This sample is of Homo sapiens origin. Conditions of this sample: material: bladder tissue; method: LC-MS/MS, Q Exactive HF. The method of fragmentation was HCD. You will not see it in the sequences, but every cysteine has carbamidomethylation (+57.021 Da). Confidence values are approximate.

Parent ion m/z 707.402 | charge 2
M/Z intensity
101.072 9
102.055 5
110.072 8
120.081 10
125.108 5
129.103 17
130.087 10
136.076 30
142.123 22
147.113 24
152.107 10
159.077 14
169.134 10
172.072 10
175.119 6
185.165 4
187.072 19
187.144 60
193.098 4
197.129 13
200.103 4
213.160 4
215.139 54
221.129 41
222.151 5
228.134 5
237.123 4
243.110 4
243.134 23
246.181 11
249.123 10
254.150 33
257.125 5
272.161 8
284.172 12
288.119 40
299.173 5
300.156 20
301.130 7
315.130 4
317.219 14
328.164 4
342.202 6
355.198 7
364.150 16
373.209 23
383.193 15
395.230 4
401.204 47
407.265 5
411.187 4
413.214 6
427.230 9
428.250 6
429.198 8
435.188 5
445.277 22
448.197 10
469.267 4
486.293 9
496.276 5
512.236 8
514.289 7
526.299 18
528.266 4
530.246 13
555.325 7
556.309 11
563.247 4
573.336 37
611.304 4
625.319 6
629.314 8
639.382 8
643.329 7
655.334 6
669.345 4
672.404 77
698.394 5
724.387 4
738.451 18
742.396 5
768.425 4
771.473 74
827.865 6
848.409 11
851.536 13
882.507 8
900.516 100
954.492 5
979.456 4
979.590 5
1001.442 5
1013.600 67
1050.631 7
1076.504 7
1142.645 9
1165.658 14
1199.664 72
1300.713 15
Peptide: LTGELEVVQQAVK
Conf.: near certain
Modifications: none | Calculated monoisotopic mass: 1412.7875 Da | Organism: Homo sapiens
Peak annotations:
- 900.516: y8+
- 672.404: y6+
- 771.473: y7+
- 1199.664: y11+
- 1013.600: y9+
- 187.144: a2+
- 215.139: b2+
- 401.204: b4+
- 288.119: TGE internal
- 573.336: y5+
- 254.150: b3-H2O+
- 147.113: y1+
- 243.134: EL internal
- 373.209: a4+
- 445.277: y4+
- 300.156: GEL internal
- 187.072: GE internal
- 129.103: y1-H2O+
- 1300.713: y12+
- 383.193: b4-H2O+
- 159.077: TG internal
- 317.219: y3+
- 197.129: b2-H2O+
- 246.181: y2+
- 556.309: y5-NH3+
- 130.087: y1-NH3+
- 101.072: Imm-Q
- 1142.645: y10+
- 486.293: a5+
- 427.230: VQQA internal
- 429.198: GELE internal
- 272.161: b3+
- 882.507: y8-H2O+
- 643.329: b6+
- 514.289: b5+
- 428.250: y4-NH3+
- 342.202: LEV internal
- 625.319: b6-H2O+
- 228.134: VQ internal
- 742.396: b7+
- 698.394: parent-H2O++
- 102.055: Imm-E
- 496.276: b5-H2O+
- 257.125: QQ internal
- 299.173: QAV internal
- 200.103: QA internal
- 328.164: QQA internal
- 724.387: b7-H2O+